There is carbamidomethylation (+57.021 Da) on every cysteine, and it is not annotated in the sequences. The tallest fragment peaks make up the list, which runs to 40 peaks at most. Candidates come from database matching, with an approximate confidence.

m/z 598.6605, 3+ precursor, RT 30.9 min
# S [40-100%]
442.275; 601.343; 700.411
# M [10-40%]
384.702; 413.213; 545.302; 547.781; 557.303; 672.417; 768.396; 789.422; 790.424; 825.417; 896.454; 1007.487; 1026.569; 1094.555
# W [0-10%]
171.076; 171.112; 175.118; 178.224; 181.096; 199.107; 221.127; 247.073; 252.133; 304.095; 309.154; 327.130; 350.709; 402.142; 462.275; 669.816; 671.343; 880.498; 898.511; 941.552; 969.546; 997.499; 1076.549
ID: TRPVFVPTAGPNDPVAR
Confidence in the match: high
Modified residues: none; Formula: C80H128N24O23; Monoisotopic mass: 1792.9584 Da; Mass error: +0.7 ppm; Backbone bonds with an ion: 10 of 16; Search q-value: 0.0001; Measured neutral mass: 1792.960 Da; Residues the ladder does not order: T1-F5, P14-A16
Marked peaks:
171.11: int. VA
175.12: y1
181.10: int. PT-H2O
199.11: int. PT
327.13: int. PND
350.71: b6^2
384.70: y7^2
413.21: y8^2
442.28: y4
547.78: y11^2
557.30: y5
601.34: b5
671.34: y6
672.42: a6
700.41: b6
768.40: y7
825.42: y8
880.50: b8-H2O
896.45: y9
898.51: b8
941.55: a9
969.55: b9
997.50: y10
1026.57: b10
1076.55: y11-H2O
1094.56: y11

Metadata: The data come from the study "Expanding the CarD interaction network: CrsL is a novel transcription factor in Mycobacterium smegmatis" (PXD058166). Sample organism: Mycolicibacterium smegmatis. The sample: material: cells; genotype: ApeB-FLAG; treatment: anhydrotetracycline induction; dose: 10 ng/mL anhydrotetracycline; time: stationary phase (24 h); medium: Middlebrook 7H9 with 0.2% glycerol and 0.05% Tween 80; extract: anti-FLAG immunoprecipitation eluate. Protease: trypsin. The fragmentation method was HCD, and the measurements were made on Orbitrap Fusion Lumos.